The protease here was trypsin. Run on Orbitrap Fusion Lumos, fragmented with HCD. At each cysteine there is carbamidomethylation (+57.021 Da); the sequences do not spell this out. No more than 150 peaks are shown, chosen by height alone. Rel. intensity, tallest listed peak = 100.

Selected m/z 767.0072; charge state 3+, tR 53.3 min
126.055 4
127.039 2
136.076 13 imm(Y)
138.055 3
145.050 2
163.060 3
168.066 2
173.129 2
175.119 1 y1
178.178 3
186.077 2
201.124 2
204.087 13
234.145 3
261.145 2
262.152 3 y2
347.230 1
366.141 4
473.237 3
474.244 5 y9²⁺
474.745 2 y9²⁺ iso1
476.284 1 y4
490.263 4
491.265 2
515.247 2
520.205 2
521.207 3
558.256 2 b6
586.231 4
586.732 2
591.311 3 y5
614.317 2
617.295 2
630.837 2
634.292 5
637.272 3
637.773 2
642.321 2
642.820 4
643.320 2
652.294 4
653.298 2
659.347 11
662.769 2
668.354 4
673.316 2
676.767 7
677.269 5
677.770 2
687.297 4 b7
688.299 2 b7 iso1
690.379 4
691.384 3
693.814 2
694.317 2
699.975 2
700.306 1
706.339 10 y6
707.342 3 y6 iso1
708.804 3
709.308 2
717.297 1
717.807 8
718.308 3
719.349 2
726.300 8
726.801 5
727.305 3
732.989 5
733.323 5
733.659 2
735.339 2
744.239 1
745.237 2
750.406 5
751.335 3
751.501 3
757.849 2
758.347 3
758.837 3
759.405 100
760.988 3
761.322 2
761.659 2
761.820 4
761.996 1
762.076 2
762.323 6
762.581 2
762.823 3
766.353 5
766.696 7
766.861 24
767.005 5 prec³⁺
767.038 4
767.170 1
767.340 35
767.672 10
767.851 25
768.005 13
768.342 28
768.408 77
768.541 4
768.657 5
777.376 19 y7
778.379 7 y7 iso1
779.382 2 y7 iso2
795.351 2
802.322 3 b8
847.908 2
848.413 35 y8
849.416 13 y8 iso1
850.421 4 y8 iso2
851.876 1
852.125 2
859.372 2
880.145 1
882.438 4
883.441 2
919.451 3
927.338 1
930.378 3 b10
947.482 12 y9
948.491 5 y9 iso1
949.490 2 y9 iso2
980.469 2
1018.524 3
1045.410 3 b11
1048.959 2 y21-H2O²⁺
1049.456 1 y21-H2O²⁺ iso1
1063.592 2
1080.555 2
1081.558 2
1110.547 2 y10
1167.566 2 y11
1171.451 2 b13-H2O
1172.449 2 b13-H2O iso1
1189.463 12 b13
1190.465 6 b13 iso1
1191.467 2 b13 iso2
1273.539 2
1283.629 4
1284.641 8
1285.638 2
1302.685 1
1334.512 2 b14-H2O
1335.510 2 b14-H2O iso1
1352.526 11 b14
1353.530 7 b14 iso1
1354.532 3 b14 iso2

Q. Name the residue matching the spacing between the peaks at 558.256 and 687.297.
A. The step is 129.041; glutamate (E) has residue mass 129.043 and matches it.

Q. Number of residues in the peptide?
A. Length: 23 residues.

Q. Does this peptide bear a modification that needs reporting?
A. None.

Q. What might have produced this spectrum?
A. PSNTSAEDGADSGYVAADDTLSR, 0.99

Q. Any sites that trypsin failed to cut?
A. It has none.

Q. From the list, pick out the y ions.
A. y1, y2, y4, y5, y6, y7, y8, y9, y10 and y11.

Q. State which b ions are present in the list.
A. b6, b7, b8, b10, b11, b13 and b14.

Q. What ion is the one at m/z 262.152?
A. Assignment for m/z 262.152: y2, i.e. the last 2 residues (SR), charge 1+.